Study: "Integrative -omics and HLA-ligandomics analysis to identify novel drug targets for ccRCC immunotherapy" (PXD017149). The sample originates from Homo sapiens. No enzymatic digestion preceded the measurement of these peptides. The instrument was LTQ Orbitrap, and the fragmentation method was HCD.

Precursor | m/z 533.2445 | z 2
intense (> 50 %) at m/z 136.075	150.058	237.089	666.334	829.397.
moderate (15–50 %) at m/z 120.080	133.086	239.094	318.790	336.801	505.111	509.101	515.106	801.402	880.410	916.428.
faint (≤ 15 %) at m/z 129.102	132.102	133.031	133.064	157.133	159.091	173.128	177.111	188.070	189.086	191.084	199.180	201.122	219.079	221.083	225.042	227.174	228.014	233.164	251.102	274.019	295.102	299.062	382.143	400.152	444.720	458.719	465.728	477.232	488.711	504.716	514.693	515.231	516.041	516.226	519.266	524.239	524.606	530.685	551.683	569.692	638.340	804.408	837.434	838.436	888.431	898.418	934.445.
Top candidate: ARFSGFYSM (prob. 95%)
Modifications: none; Formula: C49H68N12O13S; Cleavages seen: 4 of 8; Organism: Homo sapiens; Observed mass: 1064.474 Da; Residues whose order the peaks leave open: A1-G5
Marked peaks: 120.080: immonium F; 136.075: immonium Y; 150.058: y1; 219.079: y2-H2O; 237.089: y2; 251.102: internal YS; 382.143: y3-H2O; 400.152: y3; 458.719: b8++; 519.266: b5; 524.239: prec-H2O++; 638.340: a6; 666.334: b6; 801.402: a7; 829.397: b7; 888.431: a8; 898.418: b8-H2O; 916.428: b8